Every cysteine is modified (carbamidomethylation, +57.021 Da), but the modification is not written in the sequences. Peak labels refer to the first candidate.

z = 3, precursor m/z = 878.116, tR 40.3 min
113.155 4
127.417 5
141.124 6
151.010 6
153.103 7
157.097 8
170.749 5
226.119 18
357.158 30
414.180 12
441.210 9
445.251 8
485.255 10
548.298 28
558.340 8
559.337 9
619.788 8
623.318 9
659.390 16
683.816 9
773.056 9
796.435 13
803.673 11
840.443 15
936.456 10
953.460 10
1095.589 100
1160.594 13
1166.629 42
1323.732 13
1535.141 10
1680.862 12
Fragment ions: y4 (445.251); y5 +I (558.340); y6 +T (659.390); y7 +H (796.435); y10 +PTT (1095.589); y10 2+ (548.298); y11 +A (1166.629); b9 (953.460); b9-NH3 (936.456); a2 (157.097); int. PQ (226.119); int. PMQ (357.158); int. PMQG (414.180); int. PQNT (441.210)
Best match: SPQPQNTSLPMQGVAPTTHTIAQAR as its M+1 isotope (moderate, 70%); SPQPQNTSLPMQ(+0.98)GVAPTTHTIAQAR (very low, 15%)
The extra dalton could be deamidation or an isotope peak.
Source protein: INO80 complex subunit D (INO80D, Q53TQ3) | Residues: 232-256 | Taxon: Homo sapiens | Precursor neutral mass: 2631.326 Da (M+1 peak)

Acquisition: This sample is of Homo sapiens origin. The protease used was trypsin. Ion dissociation was performed by HCD.